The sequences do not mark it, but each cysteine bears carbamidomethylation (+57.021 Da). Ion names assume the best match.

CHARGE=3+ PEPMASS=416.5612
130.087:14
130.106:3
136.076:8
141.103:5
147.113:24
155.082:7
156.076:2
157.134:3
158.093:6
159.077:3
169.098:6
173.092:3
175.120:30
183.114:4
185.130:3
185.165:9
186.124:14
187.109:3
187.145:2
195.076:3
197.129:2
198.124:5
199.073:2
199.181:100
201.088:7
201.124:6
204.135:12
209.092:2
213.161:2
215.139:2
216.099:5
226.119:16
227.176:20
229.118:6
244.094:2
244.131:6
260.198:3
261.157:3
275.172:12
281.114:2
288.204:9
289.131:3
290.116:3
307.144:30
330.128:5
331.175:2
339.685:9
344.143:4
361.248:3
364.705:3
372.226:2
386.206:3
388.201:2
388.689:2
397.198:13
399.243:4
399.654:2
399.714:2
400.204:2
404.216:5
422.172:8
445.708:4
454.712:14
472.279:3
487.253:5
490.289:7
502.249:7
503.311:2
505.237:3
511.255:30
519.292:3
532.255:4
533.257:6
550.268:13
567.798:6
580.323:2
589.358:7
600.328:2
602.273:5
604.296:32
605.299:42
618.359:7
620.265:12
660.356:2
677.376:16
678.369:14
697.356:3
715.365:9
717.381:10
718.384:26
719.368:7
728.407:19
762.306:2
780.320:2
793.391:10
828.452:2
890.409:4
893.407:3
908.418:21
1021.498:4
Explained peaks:
199.181: a2+
511.255: y8++
307.144: y2+
147.113: y1+
908.418: y7+
227.176: b2+
130.087: y1-NH3+
678.369: y5+
454.712: y7++
550.268: y4+
397.198: y6++
793.391: y6+
339.685: y5++
422.172: y3+
502.249: y8-H2O++
567.798: y9++
201.124: internal LD-CO
244.131: internal DK
229.118: internal LD
487.253: internal DDKK
890.409: y7-H2O+
445.708: y7-H2O++
1021.498: y8+
532.255: y4-H2O+
289.131: y2-H2O+
290.116: y2-NH3+
372.226: internal DKK
331.175: y5-NH3++
660.356: y5-H2O+
388.689: y6-NH3++
Proposed sequence: LILDDKKDCK, very strong, 99%
PTMs: only the fixed ones
Error: +2.1 ppm
Bonds covered: 9 of 9
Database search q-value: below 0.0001
Precursor neutral mass: 1246.662 Da
Further peaks fit a co-eluting peptide: ILAEEAGK [z=2] - y2+ 204.135, y3+ 275.172, y4+ 404.216, y5+ 533.257, y6+ 604.296, y7+ 717.381

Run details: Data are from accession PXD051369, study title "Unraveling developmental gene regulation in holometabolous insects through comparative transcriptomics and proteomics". The sample is from Bombyx mori. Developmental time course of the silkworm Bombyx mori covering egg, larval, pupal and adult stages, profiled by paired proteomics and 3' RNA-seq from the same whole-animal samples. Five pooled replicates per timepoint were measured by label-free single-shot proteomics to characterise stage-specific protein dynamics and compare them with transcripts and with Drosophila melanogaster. The sample: material: whole animal; time: pupa, day 3 post-pupation; stage: pupa. The protein sample was treated with trypsin for digestion. The mass spectrometer used was Orbitrap Exploris 480, with HCD as the fragmentation method.